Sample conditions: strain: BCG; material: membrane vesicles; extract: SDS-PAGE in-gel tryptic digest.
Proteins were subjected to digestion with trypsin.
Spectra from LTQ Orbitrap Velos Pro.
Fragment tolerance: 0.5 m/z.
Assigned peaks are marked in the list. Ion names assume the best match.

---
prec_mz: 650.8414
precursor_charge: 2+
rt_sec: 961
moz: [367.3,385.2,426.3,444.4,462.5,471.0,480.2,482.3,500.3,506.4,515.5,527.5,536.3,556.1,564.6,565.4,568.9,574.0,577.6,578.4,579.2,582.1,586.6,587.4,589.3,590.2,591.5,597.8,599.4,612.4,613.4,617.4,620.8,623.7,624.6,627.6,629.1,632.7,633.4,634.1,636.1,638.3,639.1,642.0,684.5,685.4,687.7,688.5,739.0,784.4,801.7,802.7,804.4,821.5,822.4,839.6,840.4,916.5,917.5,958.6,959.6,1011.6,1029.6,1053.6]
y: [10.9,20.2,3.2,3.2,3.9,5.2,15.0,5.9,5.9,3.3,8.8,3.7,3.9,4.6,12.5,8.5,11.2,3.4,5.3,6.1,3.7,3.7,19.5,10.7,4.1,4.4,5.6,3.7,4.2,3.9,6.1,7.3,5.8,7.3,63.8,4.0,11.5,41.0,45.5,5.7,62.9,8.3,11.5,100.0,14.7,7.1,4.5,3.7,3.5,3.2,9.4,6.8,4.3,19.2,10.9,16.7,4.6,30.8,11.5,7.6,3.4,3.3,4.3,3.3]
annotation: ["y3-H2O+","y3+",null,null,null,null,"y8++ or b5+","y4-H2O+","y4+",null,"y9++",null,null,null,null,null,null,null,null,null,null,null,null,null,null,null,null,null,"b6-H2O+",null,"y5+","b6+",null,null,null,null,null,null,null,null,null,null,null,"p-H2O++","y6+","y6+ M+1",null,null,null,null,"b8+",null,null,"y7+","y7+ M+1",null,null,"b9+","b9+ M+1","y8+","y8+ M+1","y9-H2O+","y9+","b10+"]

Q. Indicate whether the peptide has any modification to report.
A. No modification to report.

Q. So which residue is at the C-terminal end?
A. K, lysine.

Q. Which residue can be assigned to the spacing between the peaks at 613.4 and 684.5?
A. The gap amounts to 71.1; the matching residue is alanine (A) at residue mass 71.0.

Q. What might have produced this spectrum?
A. TAVAHHAIDHTK
Probability: 99%